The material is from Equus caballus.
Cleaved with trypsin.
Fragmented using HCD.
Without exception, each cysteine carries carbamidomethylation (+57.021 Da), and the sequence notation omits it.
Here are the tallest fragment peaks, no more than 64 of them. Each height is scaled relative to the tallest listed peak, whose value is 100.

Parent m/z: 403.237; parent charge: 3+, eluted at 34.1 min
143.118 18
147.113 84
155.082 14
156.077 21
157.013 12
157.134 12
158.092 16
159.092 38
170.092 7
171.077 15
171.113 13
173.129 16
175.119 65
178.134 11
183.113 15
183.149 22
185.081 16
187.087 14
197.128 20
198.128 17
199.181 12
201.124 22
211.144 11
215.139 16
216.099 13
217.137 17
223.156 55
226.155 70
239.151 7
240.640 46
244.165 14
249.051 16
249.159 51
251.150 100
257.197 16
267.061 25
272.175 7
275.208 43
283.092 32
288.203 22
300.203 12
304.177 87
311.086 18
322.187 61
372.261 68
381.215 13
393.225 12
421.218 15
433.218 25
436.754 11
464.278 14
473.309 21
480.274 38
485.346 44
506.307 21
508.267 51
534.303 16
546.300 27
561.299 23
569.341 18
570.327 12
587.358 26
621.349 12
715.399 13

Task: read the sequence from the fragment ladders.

Precursor (3+) at m/z 403.237: neutral mass 1206.689 Da.

In the y series, reading runs from the C-terminus and begins at water plus a proton (19.018):
y1 147.113: +128.095 = K
y2 275.208: +128.095 = K
y3 372.261: +97.053 = P
y4 473.309: +101.048 = T
y5 587.358: +114.049 = N
Step from the last y ion to MH+: 620.34 = an open gap

The b series goes from the N-terminus, and its starting value is a proton (1.007):
b2 251.150: +250.143 = a gap that may be H + L/I (this step gives no order)
b3 322.187: +71.037 = A
b4 508.267: +186.080 = W
b5 621.349: +113.082 = L/I

These steps get as far as {250.143}AWLNTPKK, leaving the gaps open. Mass does not tell L from I, so L stands for either.

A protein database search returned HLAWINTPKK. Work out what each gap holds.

- HL: calculated 250.143, observed 250.143
Peptide mass: 1206.687 Da (calculated).

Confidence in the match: confident
Marked peaks: 251.150 b(2) | 304.177 b(3)-H2O | 147.113 y(1) | 372.261 y(3) | 322.187 b(3) | 223.156 a(2) | 508.267 b(4) | 275.208 y(2) | 159.092 W immonium | 480.274 a(4) | 587.358 y(5) | 473.309 y(4) | 569.341 y(5)-H2O | 257.197 y(2)-H2O | 570.327 y(5)-NH3 | 621.349 b(5)